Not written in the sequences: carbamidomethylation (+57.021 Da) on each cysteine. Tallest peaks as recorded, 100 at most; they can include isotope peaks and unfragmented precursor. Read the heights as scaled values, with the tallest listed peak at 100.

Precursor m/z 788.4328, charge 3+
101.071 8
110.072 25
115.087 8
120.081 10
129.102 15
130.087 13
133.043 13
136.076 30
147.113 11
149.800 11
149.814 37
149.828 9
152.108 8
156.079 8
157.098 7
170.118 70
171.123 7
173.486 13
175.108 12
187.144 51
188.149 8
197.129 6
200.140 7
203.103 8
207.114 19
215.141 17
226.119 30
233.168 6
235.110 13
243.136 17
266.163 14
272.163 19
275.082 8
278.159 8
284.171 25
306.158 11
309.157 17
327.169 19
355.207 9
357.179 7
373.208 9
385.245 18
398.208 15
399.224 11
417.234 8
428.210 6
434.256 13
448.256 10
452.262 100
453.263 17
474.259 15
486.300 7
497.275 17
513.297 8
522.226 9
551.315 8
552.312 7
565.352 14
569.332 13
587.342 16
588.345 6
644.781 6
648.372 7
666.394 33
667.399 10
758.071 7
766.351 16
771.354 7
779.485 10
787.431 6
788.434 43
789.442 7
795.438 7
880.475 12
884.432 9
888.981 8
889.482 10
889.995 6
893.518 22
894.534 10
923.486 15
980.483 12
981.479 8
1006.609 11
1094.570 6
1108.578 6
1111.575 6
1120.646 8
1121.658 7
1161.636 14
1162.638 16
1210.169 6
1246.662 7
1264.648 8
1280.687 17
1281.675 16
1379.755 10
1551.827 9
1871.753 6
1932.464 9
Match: TTK(hib)GLPQTAVCNLNITLPAHK
How sure: 90%
Calculated mass: 2362.2679 Da; Error: +3.7 ppm; Cleavages seen: 17 of 20; Protein match: Ankyrin-3 (Ank3, G5E8K5); Neutral mass: 2362.277 Da
Identified fragments: 452.262 [y4+] | 788.434 [precursor+++] | 666.394 [y6+] | 110.072 [Imm-H] | 284.171 [y2+] | 893.518 [y8+] | 327.169 [internal PQT] | 272.163 [internal TAV] | 385.245 [internal K(hib)GL] | 453.263 [y4+ 13C] | 309.157 [internal PQT-H2O] | 497.275 [internal PQTAV] | 1280.687 [y11+] | 587.342 [b5+] | 398.208 [b7-NH3++] | 474.259 [b4+] | 129.102 [y1-H2O+] | 565.352 [y5+] | 266.163 [y2-H2O+] | 130.087 [y1-NH3+] | 569.332 [b5-H2O+] | 133.043 [Imm-C(cam)] | 175.108 [a2+] | 880.475 [y16-NH3++] | 147.113 [y1+] | 1006.609 [y9+] | 399.224 [b3-H2O+] | 306.158 [internal PAH] | 889.482 [y16++ 13C] | 448.256 [b8-H2O++] | 1379.755 [y12+] | 779.485 [y7+] | 667.399 [y6+ 13C] | 1551.827 [y14+] | 355.207 [y3+] | 373.208 [internal TK(hib)G] | 101.071 [Imm-Q] | 417.234 [b3+] | 203.103 [b2+] | 1120.646 [y10+] | 888.981 [y16++] | 648.372 [y6-H2O+] | 795.438 [b7-NH3+] | 552.312 [y10-NH3++] | 1121.658 [y10+ 13C] | 588.345 [b5+ 13C]

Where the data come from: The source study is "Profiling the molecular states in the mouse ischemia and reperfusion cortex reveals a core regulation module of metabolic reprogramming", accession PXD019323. The specimen is from Mus musculus. Digested with trypsin. Acquired on Q Exactive Plus with HCD.